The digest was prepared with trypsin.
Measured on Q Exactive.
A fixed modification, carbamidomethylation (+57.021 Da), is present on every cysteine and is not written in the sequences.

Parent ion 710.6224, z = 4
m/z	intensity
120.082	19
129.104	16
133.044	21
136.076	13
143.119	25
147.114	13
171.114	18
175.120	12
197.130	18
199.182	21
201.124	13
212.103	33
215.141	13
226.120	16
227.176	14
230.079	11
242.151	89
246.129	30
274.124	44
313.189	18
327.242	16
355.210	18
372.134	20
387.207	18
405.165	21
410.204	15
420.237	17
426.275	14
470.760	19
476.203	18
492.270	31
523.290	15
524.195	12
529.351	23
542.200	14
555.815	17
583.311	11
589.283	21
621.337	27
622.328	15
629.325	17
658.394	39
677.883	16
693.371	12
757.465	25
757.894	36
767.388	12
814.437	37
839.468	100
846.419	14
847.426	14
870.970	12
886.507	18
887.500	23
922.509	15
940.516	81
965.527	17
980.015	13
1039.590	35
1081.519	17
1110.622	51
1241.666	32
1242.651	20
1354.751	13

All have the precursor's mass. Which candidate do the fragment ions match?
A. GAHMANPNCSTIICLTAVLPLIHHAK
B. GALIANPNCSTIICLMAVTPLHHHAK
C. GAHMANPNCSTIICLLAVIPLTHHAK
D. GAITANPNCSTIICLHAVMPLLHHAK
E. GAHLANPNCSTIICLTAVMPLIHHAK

Option: B; peptide: GALIANPNCSTIICLMAVTPLHHHAK.

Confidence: confident, 98%
Ions assigned: 129.10 [y_1-H2O] | 133.04 [imm. C(cam)] | 143.12 [internal-AV-CO] | 147.11 [y_1] | 171.11 [internal-AV] | 197.13 [internal-TI-H2O] | 199.18 [internal-LI-CO] | 201.12 [y_2-NH3] | 212.10 [internal-NP] | 215.14 [internal-TI] | 227.18 [internal-LI] | 242.15 [b_3] | 246.13 [internal-IC-CO] | 274.12 [internal-IC] | 355.21 [y_3] | 372.13 [internal-PNC] | 387.21 [internal-IIC] | 405.17 [internal-CLM] | 420.24 [y_7^2+] | 426.28 [b_5] | 470.76 [y_8^2+] | 476.20 [internal-CLMA] | 492.27 [y_4] | 523.29 [b_6-NH3] | 555.82 [y_10^2+] | 621.34 [y_11^2+] | 622.33 [internal-PLHHH] | 629.33 [y_5] | 677.88 [y_12^2+] | 757.89 [y_13^2+] | 767.39 [y_20^3+] | 814.44 [y_14^2+] | 839.47 [y_7] | 870.97 [y_15^2+] | 922.51 [y_8-H2O] | 940.52 [y_8] | 1039.59 [y_9] | 1081.52 [b_11-H2O] | 1110.62 [y_10] | 1241.67 [y_11] | 1354.75 [y_12]